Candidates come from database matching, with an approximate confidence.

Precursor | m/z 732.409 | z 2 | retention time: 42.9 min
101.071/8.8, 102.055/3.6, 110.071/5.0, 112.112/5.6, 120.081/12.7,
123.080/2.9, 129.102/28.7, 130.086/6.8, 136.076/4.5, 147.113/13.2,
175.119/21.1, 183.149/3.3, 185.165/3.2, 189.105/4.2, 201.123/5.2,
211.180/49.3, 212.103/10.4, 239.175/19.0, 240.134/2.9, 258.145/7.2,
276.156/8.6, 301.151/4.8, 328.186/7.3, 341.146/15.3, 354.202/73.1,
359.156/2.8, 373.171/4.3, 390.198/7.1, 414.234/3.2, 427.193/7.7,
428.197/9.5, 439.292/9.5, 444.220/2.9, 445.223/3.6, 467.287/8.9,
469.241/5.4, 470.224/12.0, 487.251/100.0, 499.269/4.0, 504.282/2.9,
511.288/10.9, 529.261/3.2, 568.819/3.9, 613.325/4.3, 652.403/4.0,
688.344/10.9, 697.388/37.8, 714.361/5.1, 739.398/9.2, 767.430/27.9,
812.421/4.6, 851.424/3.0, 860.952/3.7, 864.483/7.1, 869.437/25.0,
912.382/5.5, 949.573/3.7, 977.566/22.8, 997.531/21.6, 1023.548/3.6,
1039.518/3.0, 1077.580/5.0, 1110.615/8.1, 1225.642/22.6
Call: [Delta:H(2)C(2)]-LVDIKGDPIPNEK
ID confidence: probable, 85%
Also possible: n/a
PTMs: an acetaldehyde adduct on the N-terminus; Calculated mass: 1462.8031 Da; Intensity explained: 78%; Backbone bonds with an ion: 11 of 12; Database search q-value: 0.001; Observed mass: 1462.803 Da
Fragment ions: y1 147.113; y2 276.156; y3 390.198; y4 487.251; y6 697.388; y7 812.421; y8 869.437; y9 997.531; y9++ 499.269; y10 1110.615; y11 1225.642; y11++ 613.325; b2 239.175; b3 354.202; b4 467.287; b6 652.403; b7 767.430; b8 864.483; b9 977.566; y1-H2O 129.102; y1-NH3 130.086; y2-H2O 258.145; y3-NH3 373.171; y4-H2O 469.241; y4-NH3 470.224; y8-H2O 851.424; a1 112.112; a2 211.180; a4 439.292; a9 949.573; internal-PN 212.103; internal-KGD 301.151; internal-VDI 328.186; internal-PNE 341.146; internal-DIKG 414.234; imm. E 102.055

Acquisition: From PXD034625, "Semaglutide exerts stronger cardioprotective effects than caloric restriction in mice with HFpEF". Sample source (organism): Mus musculus. Aged female mice were fed a high-fat diet with angiotensin II infusion to model HFpEF, then treated with semaglutide, vehicle or pair feeding, and compared with chow controls. Left ventricle and plasma proteomes were measured. Sample details: material: blood plasma. The proteins had been digested by trypsin. Fragmentation mode: HCD.